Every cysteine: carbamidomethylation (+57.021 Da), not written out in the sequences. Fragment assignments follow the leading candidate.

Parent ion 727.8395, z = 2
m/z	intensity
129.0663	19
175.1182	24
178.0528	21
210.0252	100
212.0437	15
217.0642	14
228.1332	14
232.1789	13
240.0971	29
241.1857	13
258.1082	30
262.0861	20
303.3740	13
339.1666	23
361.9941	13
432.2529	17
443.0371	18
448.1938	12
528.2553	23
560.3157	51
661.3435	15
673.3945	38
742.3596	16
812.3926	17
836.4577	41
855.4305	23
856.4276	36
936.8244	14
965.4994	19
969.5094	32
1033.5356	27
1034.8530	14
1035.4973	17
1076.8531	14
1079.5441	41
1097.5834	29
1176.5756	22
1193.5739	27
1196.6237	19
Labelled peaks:
175.1182  y1
432.2529  y4
560.3157  y5
673.3945  y6
836.4577  y7
965.4994  y8
1079.5441  y9
1193.5739  y10
262.0861  b2
Peptide: M[Oxidation]NNNEYIQSVAR
How sure: 99%
Mods: oxidation on M1
Precursor error: +1.7 ppm
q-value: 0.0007
Precursor neutral mass: 1453.664 Da
Stretches of unproven order: M1-N2, S9-A11

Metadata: The protein sample was treated with trypsin for digestion. Instrument: Q Exactive; fragmentation: HCD.